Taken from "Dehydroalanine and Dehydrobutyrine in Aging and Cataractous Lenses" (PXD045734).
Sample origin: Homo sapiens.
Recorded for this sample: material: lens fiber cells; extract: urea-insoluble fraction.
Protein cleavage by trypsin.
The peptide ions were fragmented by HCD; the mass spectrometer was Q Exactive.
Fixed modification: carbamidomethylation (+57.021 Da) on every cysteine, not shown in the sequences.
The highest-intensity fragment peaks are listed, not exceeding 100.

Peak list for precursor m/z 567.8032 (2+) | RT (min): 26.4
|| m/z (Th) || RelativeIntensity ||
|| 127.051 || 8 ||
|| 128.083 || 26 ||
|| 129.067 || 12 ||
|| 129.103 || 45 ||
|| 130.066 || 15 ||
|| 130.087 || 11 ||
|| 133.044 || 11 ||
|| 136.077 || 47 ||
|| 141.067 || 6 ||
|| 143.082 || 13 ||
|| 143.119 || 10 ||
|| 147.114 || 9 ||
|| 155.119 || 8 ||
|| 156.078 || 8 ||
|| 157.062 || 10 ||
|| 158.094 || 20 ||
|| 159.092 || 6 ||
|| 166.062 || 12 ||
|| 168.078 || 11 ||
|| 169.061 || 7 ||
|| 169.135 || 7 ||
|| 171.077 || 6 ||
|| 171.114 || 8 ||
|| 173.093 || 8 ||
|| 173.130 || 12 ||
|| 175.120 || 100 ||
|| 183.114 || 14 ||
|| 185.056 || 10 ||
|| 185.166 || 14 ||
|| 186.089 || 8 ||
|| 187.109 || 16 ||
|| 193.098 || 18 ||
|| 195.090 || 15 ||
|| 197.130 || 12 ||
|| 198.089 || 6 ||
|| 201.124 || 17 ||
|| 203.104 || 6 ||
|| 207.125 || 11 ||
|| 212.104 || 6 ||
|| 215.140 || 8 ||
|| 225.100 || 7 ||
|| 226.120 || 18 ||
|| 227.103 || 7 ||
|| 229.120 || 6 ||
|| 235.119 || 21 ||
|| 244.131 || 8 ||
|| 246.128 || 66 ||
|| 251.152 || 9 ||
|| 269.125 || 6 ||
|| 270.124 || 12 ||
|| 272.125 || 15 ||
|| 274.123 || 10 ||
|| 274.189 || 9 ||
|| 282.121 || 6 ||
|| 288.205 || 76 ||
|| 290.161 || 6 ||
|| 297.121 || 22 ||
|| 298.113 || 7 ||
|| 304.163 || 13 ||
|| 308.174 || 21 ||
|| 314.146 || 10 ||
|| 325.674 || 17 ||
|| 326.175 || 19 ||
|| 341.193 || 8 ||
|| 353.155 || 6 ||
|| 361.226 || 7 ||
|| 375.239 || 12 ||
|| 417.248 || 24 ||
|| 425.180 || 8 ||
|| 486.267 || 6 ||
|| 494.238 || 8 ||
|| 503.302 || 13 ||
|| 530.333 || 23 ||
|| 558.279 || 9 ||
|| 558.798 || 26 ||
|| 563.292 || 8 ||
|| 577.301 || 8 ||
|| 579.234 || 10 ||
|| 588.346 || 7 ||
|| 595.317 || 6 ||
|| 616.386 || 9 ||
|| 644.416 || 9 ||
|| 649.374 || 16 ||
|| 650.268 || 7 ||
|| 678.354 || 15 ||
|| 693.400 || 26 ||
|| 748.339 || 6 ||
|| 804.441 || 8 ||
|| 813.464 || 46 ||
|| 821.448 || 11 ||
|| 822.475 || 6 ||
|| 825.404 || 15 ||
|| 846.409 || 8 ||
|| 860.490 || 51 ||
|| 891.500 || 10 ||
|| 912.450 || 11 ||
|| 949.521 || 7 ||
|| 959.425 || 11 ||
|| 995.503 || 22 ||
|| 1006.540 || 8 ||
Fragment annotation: 175.120: y1+ +R, 304.163: y2+ +E, 417.248: y3+ +L, 530.333: y4+ +I, 693.400: y5+ +Y, 949.521: y7+ +QQ, 1006.540: y8+ +G, 186.089: b2+ +QG, 314.146: b3+ +Q, 168.078: b2-H2O+, 169.061: b2-NH3+, 297.121: b3-NH3+, 425.180: b4-NH3+, 158.094: a2+, 558.798: prec-H2O++, 136.077: imm(Y)
What it could be: {"QGQQYILER": "very strong, 99%"}
Modified residues: none
Chemical formula: C49H79N15O16
Intensity explained: 24%
Backbone bonds with an ion: 8 of 8
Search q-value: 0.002
Protein's organism: Homo sapiens
Termini: one end was not made by the enzyme
Stretches of unproven order: none